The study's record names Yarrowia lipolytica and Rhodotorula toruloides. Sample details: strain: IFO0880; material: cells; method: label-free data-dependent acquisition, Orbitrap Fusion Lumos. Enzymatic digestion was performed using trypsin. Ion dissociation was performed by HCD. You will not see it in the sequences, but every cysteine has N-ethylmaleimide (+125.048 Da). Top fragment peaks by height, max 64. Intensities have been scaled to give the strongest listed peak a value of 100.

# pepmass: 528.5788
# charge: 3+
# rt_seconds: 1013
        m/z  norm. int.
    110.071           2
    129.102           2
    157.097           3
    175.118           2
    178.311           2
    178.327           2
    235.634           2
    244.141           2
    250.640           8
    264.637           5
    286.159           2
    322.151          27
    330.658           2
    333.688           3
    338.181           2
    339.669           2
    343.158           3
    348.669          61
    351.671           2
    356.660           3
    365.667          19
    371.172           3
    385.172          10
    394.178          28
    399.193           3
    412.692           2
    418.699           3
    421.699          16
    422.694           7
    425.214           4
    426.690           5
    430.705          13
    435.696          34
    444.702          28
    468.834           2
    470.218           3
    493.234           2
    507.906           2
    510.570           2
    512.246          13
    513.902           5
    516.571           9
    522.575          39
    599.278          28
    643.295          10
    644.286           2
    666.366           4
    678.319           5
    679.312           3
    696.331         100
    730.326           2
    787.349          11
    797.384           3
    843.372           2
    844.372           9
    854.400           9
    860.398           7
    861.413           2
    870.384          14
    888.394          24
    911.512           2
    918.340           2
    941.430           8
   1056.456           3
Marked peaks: 175.12 y1, 338.18 y2, 425.21 y3, 512.25 y4, 599.28 y5, 696.33 y6, 348.67 y6^2, 797.38 y7, 399.19 y7^2, 854.40 y8, 941.43 y9, 1056.46 y10, 244.14 b2, 264.64 b4^2, 643.30 b5, 322.15 b5^2, 730.33 b6, 365.67 b6^2, 787.35 b7, 394.18 b7^2, 888.39 b8, 444.70 b8^2, 678.32 y6-18, 418.70 y8-18^2, 356.66 b6-18^2, 385.17 b7-18^2, 870.38 b8-18, 435.70 b8-18^2, 860.40 a8, 522.58 precursor-18^3, 343.16 internal-SGTP, 110.07 imm(H)
Leading candidate: SRFHDSGTPSSSYR
Posterior probability: 99%
Mods: none
Chemical formula: C66H98N22O24
Theoretical neutral mass: 1582.7124 Da
Order taken from the database: S1-R2, F3-H4